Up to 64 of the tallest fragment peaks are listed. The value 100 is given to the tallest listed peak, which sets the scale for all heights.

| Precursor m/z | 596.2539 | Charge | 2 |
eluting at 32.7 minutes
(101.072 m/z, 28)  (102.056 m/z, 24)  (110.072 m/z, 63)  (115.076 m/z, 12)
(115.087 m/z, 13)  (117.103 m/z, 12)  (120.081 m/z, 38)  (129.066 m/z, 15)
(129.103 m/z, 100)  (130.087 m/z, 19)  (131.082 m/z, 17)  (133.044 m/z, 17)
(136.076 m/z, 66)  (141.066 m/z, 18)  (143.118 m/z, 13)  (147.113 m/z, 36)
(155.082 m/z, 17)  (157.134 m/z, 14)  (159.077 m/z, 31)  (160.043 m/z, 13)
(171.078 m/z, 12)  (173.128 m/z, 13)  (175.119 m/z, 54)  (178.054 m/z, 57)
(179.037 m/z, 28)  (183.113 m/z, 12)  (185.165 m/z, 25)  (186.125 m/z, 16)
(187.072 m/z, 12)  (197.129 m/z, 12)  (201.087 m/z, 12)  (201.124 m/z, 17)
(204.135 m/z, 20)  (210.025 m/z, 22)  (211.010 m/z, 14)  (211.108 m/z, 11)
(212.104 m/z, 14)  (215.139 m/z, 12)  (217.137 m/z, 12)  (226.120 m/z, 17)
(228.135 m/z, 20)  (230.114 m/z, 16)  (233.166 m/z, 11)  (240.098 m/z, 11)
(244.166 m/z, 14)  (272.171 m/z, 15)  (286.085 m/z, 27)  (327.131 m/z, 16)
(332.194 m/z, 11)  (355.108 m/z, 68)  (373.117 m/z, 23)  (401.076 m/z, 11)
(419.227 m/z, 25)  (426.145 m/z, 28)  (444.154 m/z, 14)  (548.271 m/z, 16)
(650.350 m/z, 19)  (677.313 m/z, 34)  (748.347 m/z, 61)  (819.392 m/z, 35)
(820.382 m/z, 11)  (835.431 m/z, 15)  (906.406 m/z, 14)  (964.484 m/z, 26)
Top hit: C[+39.9949]AASAAEESGAGK
Confidence in the match: more likely than not, 70%
Next best: n/a
Observed mass: 1190.493 Da
Peak identities:
(101.072 m/z, 28) [?]  (102.056 m/z, 24) [imm(E)]  (110.072 m/z, 63) [?]  (115.076 m/z, 12) [?]
(115.087 m/z, 13) [?]  (117.103 m/z, 12) [?]  (120.081 m/z, 38) [?]  (129.066 m/z, 15) [?]
(129.103 m/z, 100) [y1-H2O]  (130.087 m/z, 19) [y1-NH3]  (131.082 m/z, 17) [?]  (133.044 m/z, 17) [?]
(136.076 m/z, 66) [?]  (141.066 m/z, 18) [?]  (143.118 m/z, 13) [?]  (147.113 m/z, 36) [y1]
(155.082 m/z, 17) [?]  (157.134 m/z, 14) [?]  (159.077 m/z, 31) [?]  (160.043 m/z, 13) [?]
(171.078 m/z, 12) [?]  (173.128 m/z, 13) [?]  (175.119 m/z, 54) [?]  (178.054 m/z, 57) [?]
(179.037 m/z, 28) [?]  (183.113 m/z, 12) [?]  (185.165 m/z, 25) [?]  (186.125 m/z, 16) [y2-H2O]
(187.072 m/z, 12) [?]  (197.129 m/z, 12) [?]  (201.087 m/z, 12) [?]  (201.124 m/z, 17) [?]
(204.135 m/z, 20) [y2]  (210.025 m/z, 22) [?]  (211.010 m/z, 14) [?]  (211.108 m/z, 11) [?]
(212.104 m/z, 14) [int(AAS-H2O)]  (215.139 m/z, 12) [?]  (217.137 m/z, 12) [?]  (226.120 m/z, 17) [?]
(228.135 m/z, 20) [?]  (230.114 m/z, 16) [int(AAS)]  (233.166 m/z, 11) [?]  (240.098 m/z, 11) [?]
(244.166 m/z, 14) [?]  (272.171 m/z, 15) [?]  (286.085 m/z, 27) [b3]  (327.131 m/z, 16) [?]
(332.194 m/z, 11) [y4]  (355.108 m/z, 68) [b4-H2O]  (373.117 m/z, 23) [b4]  (401.076 m/z, 11) [?]
(419.227 m/z, 25) [y5]  (426.145 m/z, 28) [b5-H2O]  (444.154 m/z, 14) [b5]  (548.271 m/z, 16) [y6]
(650.350 m/z, 19) [?]  (677.313 m/z, 34) [y7]  (748.347 m/z, 61) [y8]  (819.392 m/z, 35) [y9]
(820.382 m/z, 11) [?]  (835.431 m/z, 15) [?]  (906.406 m/z, 14) [y10]  (964.484 m/z, 26) [?]

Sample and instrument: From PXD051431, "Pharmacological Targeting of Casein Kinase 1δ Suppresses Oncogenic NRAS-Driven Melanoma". The sample originates from Homo sapiens. The study asks how oncogenic NRAS Q61 mutants are stabilised in melanoma and identifies CK1δ and the deubiquitinase USP46 as regulators. Tandem affinity purification coupled to mass spectrometry was used to find interactors of FLAG-S-tagged NRAS Q61R and USP46, compared with an empty vector control, in melanoma cells. Sample conditions: strain: SK-MEL-103; material: cells; treatment: bait: empty vector (FLAG-S); extract: tandem affinity purification (anti-FLAG then S-protein). The peptides come from proteins digested with trypsin. Instrument and fragmentation method: Q Exactive, HCD.